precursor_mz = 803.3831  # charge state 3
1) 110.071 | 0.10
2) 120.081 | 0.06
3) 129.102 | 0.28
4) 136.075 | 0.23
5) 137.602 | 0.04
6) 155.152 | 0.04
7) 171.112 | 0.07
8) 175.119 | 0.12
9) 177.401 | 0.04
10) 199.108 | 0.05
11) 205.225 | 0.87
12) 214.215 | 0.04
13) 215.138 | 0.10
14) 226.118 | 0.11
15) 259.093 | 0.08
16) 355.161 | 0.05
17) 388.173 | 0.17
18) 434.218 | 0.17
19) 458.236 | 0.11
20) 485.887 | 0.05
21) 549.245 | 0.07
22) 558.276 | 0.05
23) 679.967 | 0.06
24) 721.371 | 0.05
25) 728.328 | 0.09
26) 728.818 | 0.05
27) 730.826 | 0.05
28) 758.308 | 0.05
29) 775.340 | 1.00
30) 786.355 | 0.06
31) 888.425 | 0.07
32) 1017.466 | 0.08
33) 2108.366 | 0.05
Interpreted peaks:
  175.119 y1 +R
  434.218 y3 +MQ
  549.245 y4 +D
  775.340 y6 +PE
  388.173 y6(2+)
  888.425 y7 +I
  1017.466 y8 +E
  758.308 y6-NH3
  171.112 internal GL
  259.093 internal EE
  136.075 imm. Y
Top hit: KISDNYGSVQGLEEIPEDMQR
Certainty: high, 90%
Modified residues: none
Formula: C101H162N28O38S
Monoisotopic mass: 2407.1326 Da
Precursor mass error: -2.1 ppm
Intensity explained: 46%
Backbone bonds with an ion: 6 of 20
Protein: Vitamin B12-dependent ribonucleoside-diphosphate reductase (rnr, E7FHX6)
Precursor neutral mass: 2407.127 Da

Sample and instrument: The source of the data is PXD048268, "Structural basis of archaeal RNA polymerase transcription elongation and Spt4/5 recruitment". The material is from Pyrococcus furiosus. Sample conditions: material: His-tag affinity eluate from cell lysate; genotype: His-tagged rpoD (RNA polymerase subunit D); treatment: pulldown bait: His-tagged RNA polymerase; time: 12 hours growth; medium: half-strength SME with yeast extract, peptone, pyruvate; setting: 95 °C, anaerobic. Proteins were digested with trypsin. Mass spectrometer used: Q Exactive HF.